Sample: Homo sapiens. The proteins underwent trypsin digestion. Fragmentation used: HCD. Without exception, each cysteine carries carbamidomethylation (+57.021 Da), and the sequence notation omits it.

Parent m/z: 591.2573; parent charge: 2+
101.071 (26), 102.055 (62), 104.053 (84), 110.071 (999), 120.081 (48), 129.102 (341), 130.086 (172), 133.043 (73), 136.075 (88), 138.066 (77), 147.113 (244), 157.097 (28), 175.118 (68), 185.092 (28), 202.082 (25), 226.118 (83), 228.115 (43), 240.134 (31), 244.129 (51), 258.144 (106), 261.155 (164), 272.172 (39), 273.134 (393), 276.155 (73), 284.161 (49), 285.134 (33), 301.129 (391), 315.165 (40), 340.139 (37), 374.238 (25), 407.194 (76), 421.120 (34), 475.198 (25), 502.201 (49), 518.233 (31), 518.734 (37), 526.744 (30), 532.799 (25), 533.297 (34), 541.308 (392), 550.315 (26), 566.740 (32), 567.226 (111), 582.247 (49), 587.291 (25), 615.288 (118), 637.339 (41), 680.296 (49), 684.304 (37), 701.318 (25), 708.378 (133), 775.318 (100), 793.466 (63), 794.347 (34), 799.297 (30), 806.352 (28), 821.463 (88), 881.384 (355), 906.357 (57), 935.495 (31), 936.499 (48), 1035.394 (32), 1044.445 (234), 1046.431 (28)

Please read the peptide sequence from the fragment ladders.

The precursor at m/z 591.2573, charge 2+, has a neutral mass of 1180.500 Da.

Series: y; read from: C-terminus; start: water plus a proton (19.018):
y1 147.113: +128.095 = K
y2 276.155: +129.042 = E
y3 407.194: +131.039 = M
y4 567.226: +160.032 = C(+57.02)
y6 794.347: +227.121 = maybe A + R, or L/I + N, or Q + V; order not shown
y7 881.384: +87.037 = S
y8 1044.445: +163.061 = Y
Gap from the last y ion to MH+: 137.06 = H

The b ladder begins at 1.007 (a proton) and is read from the N-terminus:
b2 301.129: +300.122 = maybe H + Y, or N + W; order not shown
b4 502.201: +201.072 = maybe N + S; order not shown
b5 615.288: +113.087 = L/I
b6 775.318: +160.030 = C(+57.02)
b7 906.357: +131.039 = M
b8 1035.394: +129.037 = E
MH+ less water exceeds the last b ion by 128.10, corresponding to K

Given the precursor mass, the b ion at 502.201 and the y ion at 794.347 break bonds that are 114.03 apart: N

The sequence assigned to this spectrum is HYSNLCMEK, and its computed mass is 1180.501 Da. The masses do not tell L from I, so that choice is not read from the ladders.

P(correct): 0.99
Peak labels: 110.071 is H immonium, 273.134 is a2, 301.129 is b2, 881.384 is y7, 129.102 is y1-H2O, 147.113 is y1, 1044.445 is y8, 130.086 is y1-NH3, 615.288 is b5, 567.226 is y4, 258.144 is y2-H2O, 775.318 is b6, 136.075 is Y immonium, 104.053 is M immonium, 407.194 is y3, 133.043 is C(cam) immonium, 276.155 is y2, 102.055 is E immonium, 906.357 is b7, 582.247 is precursor-H2O^2, 502.201 is b4, 315.165 is int SNL, 794.347 is y6, 421.120 is int CME, 1035.394 is b8, 475.198 is int SNLC, 587.291 is a5, 202.082 is int SN